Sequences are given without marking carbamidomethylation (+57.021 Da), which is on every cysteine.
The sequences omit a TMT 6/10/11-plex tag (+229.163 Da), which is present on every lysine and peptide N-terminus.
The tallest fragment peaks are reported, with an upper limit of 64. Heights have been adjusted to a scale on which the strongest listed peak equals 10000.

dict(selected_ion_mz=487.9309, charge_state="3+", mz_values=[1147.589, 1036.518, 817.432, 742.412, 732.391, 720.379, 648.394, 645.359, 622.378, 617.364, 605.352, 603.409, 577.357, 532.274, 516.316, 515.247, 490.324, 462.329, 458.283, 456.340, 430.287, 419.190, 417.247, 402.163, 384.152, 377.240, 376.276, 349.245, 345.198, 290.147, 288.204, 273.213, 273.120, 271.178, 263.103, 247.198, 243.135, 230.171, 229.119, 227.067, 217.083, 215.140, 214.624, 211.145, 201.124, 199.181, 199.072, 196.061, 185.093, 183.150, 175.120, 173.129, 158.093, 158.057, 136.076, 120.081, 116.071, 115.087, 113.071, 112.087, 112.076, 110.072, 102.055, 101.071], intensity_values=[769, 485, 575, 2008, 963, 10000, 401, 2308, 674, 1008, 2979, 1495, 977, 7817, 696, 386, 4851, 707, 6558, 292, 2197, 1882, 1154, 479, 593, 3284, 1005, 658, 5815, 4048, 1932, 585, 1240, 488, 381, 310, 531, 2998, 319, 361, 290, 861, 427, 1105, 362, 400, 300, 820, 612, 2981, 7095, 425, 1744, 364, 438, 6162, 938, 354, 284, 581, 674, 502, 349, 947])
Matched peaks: y1 (175.120), y2 (290.147), y3 (419.190), y4 (532.274), y5 (645.359), y6 (742.412), b1 (345.198), b2 (458.283), b3 (605.352), b4 (720.379), b5 (817.432), y1-17 (158.093), y2-17 (273.120), y3-17 (402.163), y4-17 (515.247), a2 (430.287), a3 (577.357), internal-PI-28 (183.150), internal-PI (211.145), internal-IE-28 (215.140), internal-IE (243.135), internal-FD (263.103), Imm-E (102.055), Imm-R-17 (112.087), Imm-F (120.081), cleaved tag (230.171)
Sequences that fit:
1) DLFDPIIEDR, near certain
Mods: only the fixed ones | Molecular formula: C63[13C]4H105N14[15N]O21 | Calculated monoisotopic mass: 1460.7714 Da | Mass error: -0.4 ppm | Matched intensity: 70% | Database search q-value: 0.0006 | Measured neutral mass: 1460.771 Da | Order taken from the database: none

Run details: Source species: Homo sapiens. The sample: strain: iPSC line with NKX2-1 GFP and SFTPC tdTomato reporters; material: iPSC-derived alveolar epithelial type 2 cells; genotype: doxycycline-inducible KRAS G12D in AAVS1; extract: whole proteome; tmt mix: doxycycline vs vehicle. Digestion was done with trypsin. MS/MS acquired on Q Exactive HF-X. Fragment m/z values are singly charged equivalents where a charge could be assigned, and as recorded otherwise.